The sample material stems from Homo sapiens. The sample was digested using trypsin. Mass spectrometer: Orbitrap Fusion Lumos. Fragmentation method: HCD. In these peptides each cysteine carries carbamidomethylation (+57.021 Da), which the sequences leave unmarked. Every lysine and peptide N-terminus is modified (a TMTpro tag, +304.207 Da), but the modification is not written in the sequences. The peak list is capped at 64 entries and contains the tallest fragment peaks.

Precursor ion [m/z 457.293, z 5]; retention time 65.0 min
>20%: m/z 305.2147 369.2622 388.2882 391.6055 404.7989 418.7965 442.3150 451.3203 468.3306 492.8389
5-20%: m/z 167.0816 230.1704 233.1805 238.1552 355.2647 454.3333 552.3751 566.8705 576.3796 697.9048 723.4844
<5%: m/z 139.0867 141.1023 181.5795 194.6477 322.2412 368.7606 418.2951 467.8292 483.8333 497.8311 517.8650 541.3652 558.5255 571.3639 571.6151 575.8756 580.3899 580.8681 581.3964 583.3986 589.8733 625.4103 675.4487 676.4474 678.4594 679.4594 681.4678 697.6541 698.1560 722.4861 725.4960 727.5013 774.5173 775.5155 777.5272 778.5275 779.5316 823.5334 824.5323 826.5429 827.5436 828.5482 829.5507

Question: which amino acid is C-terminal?
Lysine, written K.

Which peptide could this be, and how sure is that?
KVVVS[+79.9663]PTKK, confident, 99%

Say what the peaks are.
305.2147 [intact tag] | 369.2622 [b1^2+] | 418.7965 [b2^2+] | 442.3150 [y2^2+] | 451.3203 [y1] | 468.3306 [b3^2+] | 483.8333 [y3-H2O^2+] | 492.8389 [y3^2+] | 517.8650 [b4^2+] | 541.3652 [y4^2+] | 552.3751 [b5-H3PO4^2+] | 571.3639 [precursor^4+] | 571.6151 [precursor^4+ M+1] | 575.8756 [y5-H3PO4^2+] | 576.3796 [y5-H3PO4^2+ M+1] | 625.4103 [y6-H3PO4^2+]

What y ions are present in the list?
y1, y2, y3 and y4.

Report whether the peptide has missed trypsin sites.
Uncut after K1 and K8; total 2.